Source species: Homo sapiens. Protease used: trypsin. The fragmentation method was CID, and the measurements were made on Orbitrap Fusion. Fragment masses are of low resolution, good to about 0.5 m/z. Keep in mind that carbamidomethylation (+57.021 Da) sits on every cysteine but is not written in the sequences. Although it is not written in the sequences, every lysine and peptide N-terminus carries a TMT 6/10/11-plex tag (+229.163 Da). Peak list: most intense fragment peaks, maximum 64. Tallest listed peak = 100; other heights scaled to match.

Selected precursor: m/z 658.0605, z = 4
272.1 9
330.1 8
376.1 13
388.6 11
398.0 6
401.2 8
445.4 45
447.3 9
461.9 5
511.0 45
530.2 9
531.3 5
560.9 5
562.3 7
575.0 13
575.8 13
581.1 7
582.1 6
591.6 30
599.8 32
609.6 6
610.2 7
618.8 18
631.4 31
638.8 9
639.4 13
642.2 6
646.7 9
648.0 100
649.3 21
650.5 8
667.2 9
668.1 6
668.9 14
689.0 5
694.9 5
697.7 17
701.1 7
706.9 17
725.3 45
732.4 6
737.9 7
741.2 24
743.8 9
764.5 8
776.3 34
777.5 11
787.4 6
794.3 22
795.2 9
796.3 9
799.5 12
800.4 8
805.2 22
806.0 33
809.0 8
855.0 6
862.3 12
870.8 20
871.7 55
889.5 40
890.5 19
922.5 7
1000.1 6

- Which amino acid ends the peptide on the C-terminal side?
  Residue: arginine (R).

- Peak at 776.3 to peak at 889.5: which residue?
  Subtraction gives 113.2, which matches the residue mass of leucine or isoleucine (L/I) (113.1).

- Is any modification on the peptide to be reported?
  No, none.

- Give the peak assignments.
  272.1: y2, 401.2: y3, 530.2: y4, 631.4: y5, 794.3: y6, 398.0: y6++, 922.5: y7, 461.9: y7++, 648.0: y10++, 697.7: y11++, 741.2: y12++, 870.8: y14++, 776.3: b5, 889.5: b6, 445.4: b6++, 725.3: b11++, 1000.1: b15++, 805.2: b12++ or y13++, 795.2: y6 isotope, 890.5: b6 isotope

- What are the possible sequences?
  GDMDQIMESVLCVQYTEEPR [firm, 99%]

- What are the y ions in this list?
  y2, y3, y4, y5, y6, y7, y10, y11, y12 and y14.

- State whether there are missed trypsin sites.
  No missed sites.

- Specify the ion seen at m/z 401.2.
  m/z 401.2 is labelled y3, which refers to the last 3 residues (EPR), charge 1+.

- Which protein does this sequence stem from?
  DnaJ homolog subfamily C member 9 (DNAJC9, Q8WXX5), residues 139 to 158.